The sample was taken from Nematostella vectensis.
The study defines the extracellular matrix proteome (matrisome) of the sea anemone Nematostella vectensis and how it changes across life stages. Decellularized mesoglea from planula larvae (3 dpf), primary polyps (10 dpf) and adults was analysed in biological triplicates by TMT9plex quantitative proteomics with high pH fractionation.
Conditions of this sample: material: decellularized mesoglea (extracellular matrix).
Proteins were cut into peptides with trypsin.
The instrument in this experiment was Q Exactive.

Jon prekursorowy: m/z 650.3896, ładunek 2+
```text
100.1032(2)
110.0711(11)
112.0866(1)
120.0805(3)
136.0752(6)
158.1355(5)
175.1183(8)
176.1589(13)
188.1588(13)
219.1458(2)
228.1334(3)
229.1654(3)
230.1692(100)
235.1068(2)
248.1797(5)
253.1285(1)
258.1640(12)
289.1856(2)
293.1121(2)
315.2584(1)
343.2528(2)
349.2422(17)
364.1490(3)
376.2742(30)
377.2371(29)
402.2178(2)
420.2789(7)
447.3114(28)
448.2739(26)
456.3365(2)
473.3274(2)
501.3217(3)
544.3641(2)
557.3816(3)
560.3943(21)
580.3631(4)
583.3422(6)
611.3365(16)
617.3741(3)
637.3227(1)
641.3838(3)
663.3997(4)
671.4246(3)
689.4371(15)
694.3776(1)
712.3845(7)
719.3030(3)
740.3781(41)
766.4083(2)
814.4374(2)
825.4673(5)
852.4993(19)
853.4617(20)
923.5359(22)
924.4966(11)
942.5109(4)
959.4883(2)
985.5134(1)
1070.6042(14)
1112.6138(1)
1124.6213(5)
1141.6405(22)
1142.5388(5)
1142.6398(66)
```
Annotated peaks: intact tag (230.1692), b4 (740.3781), y1 (376.2742), b1 (377.2371), y2 (447.3114), b2 (448.2739), y6 (923.5359), y3 (560.3943), b5 (853.4617), y5 (852.4993), a1 (349.2422), b3 (611.3365), y4 (689.4371), b6 (924.4966), a4 (712.3845), a2 (420.2789), a3 (583.3422), Y immonium (136.0752), a5 (825.4673), internal AYE (364.1490), F immonium (120.0805), y4-H2O (671.4246), prec-H2O^2 (641.3838), internal AY (235.1068), internal YE (293.1121)
Putative peptide: [TMT6plex]-FAYEIAK[TMT6plex]
ID confidence: very strong, 99%
Modifications: a TMT 6/10/11-plex tag on the N-terminus and a TMT 6/10/11-plex tag on K7 | Formula: C57[13C]8H100N10[15N]2O15 | Calculated monoisotopic mass: 1298.7640 Da | Mass error: +0.5 ppm | Explained intensity: 65% | Cleavages seen: 6 of 6 | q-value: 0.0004 | Observed mass: 1298.765 Da | Residues the ladder does not order: none